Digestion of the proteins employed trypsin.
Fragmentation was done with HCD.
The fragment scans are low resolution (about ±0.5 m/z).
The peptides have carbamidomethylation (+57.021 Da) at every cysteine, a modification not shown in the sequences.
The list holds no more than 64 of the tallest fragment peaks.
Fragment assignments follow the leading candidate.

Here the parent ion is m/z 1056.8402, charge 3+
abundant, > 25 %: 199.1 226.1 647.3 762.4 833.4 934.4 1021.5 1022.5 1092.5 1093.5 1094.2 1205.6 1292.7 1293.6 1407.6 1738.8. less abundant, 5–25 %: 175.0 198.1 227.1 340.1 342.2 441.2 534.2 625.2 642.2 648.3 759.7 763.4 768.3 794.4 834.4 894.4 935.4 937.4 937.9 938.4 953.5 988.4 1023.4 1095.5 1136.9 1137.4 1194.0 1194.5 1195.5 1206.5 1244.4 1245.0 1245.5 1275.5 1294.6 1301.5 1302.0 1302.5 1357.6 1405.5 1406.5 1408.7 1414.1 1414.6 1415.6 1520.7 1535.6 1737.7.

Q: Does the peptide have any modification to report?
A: None.

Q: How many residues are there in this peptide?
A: The peptide has 29 residues.

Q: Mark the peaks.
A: 175.0: y1 +R | 534.2: y4 +CQA | 647.3: y5 +I | 762.4: y6 +D | 833.4: y7 +A | 934.4: y8 +T | 1021.5: y9 +S | 1092.5: y10 +A | 1205.6: y11 +L | 1292.7: y12 +S | 1407.6: y13 +D | 1520.7: y14 +L | 1737.7: y16 +GC | 937.9: y17^2 +H | 988.4: y18^2 +T | 1136.9: y21^2 +SPL | 1194.5: y22^2 +N | 1245.0: y23^2 +T | 1301.5: y24^2 +N | 1414.1: y26^2 +PQ | 342.2: b3 +LLD | 1275.5: y12-17 | 199.1: a2 | 648.3: y5 isotope | 763.4: y6 isotope | 834.4: y7 isotope | 935.4: y8 isotope | 1022.5: y9 isotope | 1093.5: y10 isotope | 1206.5: y11 isotope | 1293.6: y12 isotope | 1408.7: y13 isotope | 1738.8: y16 isotope

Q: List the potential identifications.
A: LLDPQNTNSPLTHGCLDSLASTADICQAR
Reliability: 99%
Runners-up: -

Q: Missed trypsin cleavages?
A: Zero.

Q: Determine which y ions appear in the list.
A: y1, y4, y5, y6, y7, y8, y9, y10, y11, y12, y13, y14, y16, y17, y18, y21, y22, y23, y24 and y26.